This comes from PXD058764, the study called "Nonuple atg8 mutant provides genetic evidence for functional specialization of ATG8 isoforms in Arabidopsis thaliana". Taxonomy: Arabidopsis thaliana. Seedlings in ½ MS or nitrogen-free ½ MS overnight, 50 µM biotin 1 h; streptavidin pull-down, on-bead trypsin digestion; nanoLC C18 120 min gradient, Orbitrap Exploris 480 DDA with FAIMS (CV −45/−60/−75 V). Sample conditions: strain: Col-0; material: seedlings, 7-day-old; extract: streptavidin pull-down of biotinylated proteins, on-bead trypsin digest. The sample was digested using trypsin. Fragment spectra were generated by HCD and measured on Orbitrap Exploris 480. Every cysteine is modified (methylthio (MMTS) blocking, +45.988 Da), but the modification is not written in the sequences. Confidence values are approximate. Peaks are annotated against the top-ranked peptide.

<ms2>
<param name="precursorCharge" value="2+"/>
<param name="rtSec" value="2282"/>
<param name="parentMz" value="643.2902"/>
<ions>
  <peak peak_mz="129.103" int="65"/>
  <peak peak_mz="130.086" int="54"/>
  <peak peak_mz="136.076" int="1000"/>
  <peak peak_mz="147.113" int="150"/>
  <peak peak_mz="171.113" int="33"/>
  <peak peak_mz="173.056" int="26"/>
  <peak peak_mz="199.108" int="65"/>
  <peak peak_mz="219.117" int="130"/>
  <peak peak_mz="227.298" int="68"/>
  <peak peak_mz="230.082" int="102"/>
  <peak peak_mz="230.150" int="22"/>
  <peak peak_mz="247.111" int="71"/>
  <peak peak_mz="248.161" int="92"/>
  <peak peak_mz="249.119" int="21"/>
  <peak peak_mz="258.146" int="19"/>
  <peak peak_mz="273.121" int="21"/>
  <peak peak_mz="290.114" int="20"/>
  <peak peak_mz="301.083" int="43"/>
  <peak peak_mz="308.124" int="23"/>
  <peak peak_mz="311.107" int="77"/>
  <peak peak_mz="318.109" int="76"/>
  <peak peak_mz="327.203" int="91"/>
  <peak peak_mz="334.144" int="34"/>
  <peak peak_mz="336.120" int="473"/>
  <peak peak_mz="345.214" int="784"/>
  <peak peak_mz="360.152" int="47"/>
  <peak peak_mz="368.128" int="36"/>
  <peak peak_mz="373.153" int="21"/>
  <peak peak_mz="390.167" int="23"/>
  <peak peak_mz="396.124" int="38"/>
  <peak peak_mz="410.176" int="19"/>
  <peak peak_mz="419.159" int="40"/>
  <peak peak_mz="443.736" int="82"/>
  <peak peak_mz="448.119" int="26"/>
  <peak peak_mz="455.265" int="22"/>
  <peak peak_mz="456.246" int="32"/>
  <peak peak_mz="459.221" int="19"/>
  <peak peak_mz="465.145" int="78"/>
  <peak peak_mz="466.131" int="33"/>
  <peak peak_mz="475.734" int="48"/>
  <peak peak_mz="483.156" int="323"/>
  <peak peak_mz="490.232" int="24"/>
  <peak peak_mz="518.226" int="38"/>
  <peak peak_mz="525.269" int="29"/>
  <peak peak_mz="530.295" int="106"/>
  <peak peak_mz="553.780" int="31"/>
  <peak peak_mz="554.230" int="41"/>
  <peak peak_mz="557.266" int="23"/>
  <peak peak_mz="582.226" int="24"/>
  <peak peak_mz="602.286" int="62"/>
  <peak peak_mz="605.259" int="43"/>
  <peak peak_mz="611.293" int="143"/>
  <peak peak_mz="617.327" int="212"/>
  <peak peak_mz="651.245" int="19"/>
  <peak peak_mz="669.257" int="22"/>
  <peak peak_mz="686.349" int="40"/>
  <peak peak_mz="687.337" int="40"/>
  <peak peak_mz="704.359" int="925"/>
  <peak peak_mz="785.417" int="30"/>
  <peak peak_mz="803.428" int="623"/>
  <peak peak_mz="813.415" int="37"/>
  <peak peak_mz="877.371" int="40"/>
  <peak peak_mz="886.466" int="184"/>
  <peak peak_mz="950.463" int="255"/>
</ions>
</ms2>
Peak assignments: 129.103 y1-H2O; 130.086 y1-NH3; 136.076 Y immonium; 147.113 y1; 171.113 int PT-CO; 173.056 b2; 199.108 int PT; 219.117 int M(+15.99)V-CO; 230.150 y2-H2O; 247.111 int M(+15.99)V; 248.161 y2; 273.121 int SGQ; 308.124 a3; 311.107 int YM(+15.99); 318.109 b3-H2O; 327.203 y3-H2O; 334.144 int M(+15.99)VS; 336.120 b3; 345.214 y3; 360.152 int SSGQ; 368.128 int GYM(+15.99); 410.176 int YM(+15.99)V; 419.159 b4-CH4SO; 443.736 y9-CH4SO++; 455.265 y4-H2O; 456.246 y4-NH3; 465.145 b4-H2O; 475.734 y9++; 483.156 b4; 518.226 b5-CH4SO; 525.269 y10-CH4SO++; 530.295 y5; 554.230 a5; 557.266 y10++; 582.226 b5; 605.259 b6-CH4SO; 611.293 precursor-CH4SO++; 617.327 y6; 651.245 b6-H2O; 669.257 b6; 686.349 y7-H2O; 687.337 y7-NH3; 704.359 y7; 785.417 y8-H2O; 803.428 y8; 877.371 b9-CH4SO; 886.466 y9-CH4SO; 950.463 y9
Ranked matches:
1) DGYM(+15.99)VSSGQPTK (prob. 0.99)
Modifications: oxidation on M4; Molecular formula: C53H84N14O21S; Monoisotopic mass: 1284.5656 Da; Precursor error: +0.2 ppm; Bond coverage: 9 of 11